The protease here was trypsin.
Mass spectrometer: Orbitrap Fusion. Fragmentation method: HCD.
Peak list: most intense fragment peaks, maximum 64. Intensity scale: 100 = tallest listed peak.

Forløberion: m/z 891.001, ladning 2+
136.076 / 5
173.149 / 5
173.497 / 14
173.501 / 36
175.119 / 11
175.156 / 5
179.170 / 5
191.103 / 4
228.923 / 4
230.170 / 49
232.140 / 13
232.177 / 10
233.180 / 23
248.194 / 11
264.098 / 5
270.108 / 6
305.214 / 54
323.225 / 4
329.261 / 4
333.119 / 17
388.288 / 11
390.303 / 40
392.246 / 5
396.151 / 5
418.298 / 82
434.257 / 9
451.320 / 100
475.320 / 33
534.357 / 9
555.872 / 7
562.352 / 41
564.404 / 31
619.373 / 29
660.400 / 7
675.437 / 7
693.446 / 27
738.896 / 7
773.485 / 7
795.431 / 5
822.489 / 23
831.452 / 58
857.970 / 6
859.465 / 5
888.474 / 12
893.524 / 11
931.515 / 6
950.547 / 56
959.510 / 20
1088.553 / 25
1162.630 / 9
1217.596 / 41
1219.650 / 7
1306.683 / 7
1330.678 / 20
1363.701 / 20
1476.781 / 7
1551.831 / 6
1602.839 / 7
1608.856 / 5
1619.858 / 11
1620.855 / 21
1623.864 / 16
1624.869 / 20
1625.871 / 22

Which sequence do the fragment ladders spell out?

The precursor ion at m/z 891.001 carries charge 2+, so its neutral mass is 1779.987 Da.

y ladder (C-terminus first), start = water + proton (19.018):
y1 451.320: +432.302 = K(+304.21)
y2 564.404: +113.084 = L/I
y3 693.446: +129.042 = E
y4 822.489: +129.043 = E
y5 893.524: +71.035 = A
y6 950.547: +57.023 = G
y8 1162.630: +212.083 = a gap that may be D + P (this step gives no order)
y9 1219.650: +57.020 = G
y10 1306.683: +87.033 = S
y11 1363.701: +57.018 = G
Step from the final y ion to the whole peptide (MH+): 417.29 = L/I with the terminal +304.21

b series, N-terminal residue first, counted from a proton (1.007):
b1 418.298: +417.291 = L/I with the terminal +304.21
b2 475.320: +57.022 = G
b3 562.352: +87.032 = S
b4 619.373: +57.021 = G
b6 831.452: +212.079 = a gap that may be D + P (this step gives no order)
b7 888.474: +57.022 = G
b8 959.510: +71.036 = A
b9 1088.553: +129.043 = E
b10 1217.596: +129.043 = E
b11 1330.678: +113.082 = L/I
Last b -> MH+ - H2O (whole peptide): 432.31 = K(+304.21)

So far the sequence reads (+304.21)-LGSG[212.079 Da]GAEELK(+304.21), with masses in place of the unread parts. Each L may be isoleucine.

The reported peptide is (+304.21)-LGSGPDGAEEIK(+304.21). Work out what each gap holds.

212.079 Da is PD, whose residues add up to 212.080.
Its calculated mass is 1779.986 Da, and the precursor gives 1779.987.

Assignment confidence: 99%
Peak labels: 451.320 y1+ | 418.298 b1+ | 831.452 b6+ | 950.547 y6+ | 305.214 intact tag | 562.352 b3+ | 1217.596 b10+ | 390.303 a1+ | 475.320 b2+ | 564.404 y2+ | 619.373 b4+ | 693.446 y3+ | 1088.553 b9+ | 822.489 y4+ | 959.510 b8+ | 1330.678 b11+ | 1363.701 y11+ | 888.474 b7+ | 893.524 y5+ | 534.357 a3+ | 1162.630 y8+ | 1219.650 y9+ | 675.437 y3-H2O+ | 1306.683 y10+ | 931.515 a8+ | 270.108 int GPD